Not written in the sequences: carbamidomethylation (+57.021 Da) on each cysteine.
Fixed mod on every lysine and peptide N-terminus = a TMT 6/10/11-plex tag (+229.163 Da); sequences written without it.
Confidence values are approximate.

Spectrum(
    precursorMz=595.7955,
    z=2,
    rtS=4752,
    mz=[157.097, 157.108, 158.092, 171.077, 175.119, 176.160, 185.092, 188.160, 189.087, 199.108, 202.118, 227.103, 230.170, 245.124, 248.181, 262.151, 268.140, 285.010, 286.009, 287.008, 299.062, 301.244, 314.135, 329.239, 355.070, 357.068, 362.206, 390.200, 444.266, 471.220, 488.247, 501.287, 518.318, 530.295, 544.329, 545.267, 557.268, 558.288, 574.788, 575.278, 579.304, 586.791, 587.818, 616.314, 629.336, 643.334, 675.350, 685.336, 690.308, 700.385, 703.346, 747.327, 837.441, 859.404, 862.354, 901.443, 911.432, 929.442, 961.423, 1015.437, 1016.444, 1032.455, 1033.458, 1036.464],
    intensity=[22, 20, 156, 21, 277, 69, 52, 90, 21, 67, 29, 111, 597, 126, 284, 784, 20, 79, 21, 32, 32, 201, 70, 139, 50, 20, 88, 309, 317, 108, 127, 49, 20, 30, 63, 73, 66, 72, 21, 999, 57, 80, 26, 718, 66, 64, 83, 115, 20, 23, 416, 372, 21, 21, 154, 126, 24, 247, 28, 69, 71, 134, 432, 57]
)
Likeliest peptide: VDGDSPESR, probability 99%
PTMs: only the fixed ones
Molecular formula: C45[13C]4H80N13[15N]O20
Precursor mass error: -1.1 ppm
Explained intensity: 73%
From protein: Integrin beta-4 (ITGB4, P16144)
Precursor neutral mass: 1189.576 Da
Order not fixed by the main ion series: P6-E7
Ions assigned:
m/z 575.278: y5
m/z 262.151: y2
m/z 616.314: b4
m/z 230.170: cleaved tag
m/z 703.346: b5
m/z 747.327: y7
m/z 444.266: b2
m/z 175.119: y1
m/z 929.442: b7
m/z 301.244: a1
m/z 158.092: y1-NH3
m/z 862.354: y8
m/z 329.239: b1
m/z 488.247: y4
m/z 901.443: a7
m/z 245.124: y2-NH3
m/z 685.336: b5-H2O
m/z 227.103: internal PE
m/z 471.220: y4-NH3
m/z 675.350: a5
m/z 586.791: precursor-H2O^2
m/z 314.135: internal SPE
m/z 199.108: internal PE-CO
m/z 557.268: y5-H2O
m/z 185.092: internal SP
m/z 501.287: b3
m/z 911.432: b7-H2O
m/z 157.097: internal SP-CO
m/z 690.308: y6
m/z 157.108: y1-H2O

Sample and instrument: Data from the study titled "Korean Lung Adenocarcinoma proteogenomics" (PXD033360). The sample derives from Homo sapiens. Sample details: material: lung tissue; clinical group: never-smoker lung adenocarcinoma without EGFR or ALK alteration; extract: tryptic peptides, high-pH reversed-phase fraction, global proteome; fraction: 23. For digestion, trypsin was used. Fragmentation was carried out by HCD, with Q Exactive as the instrument.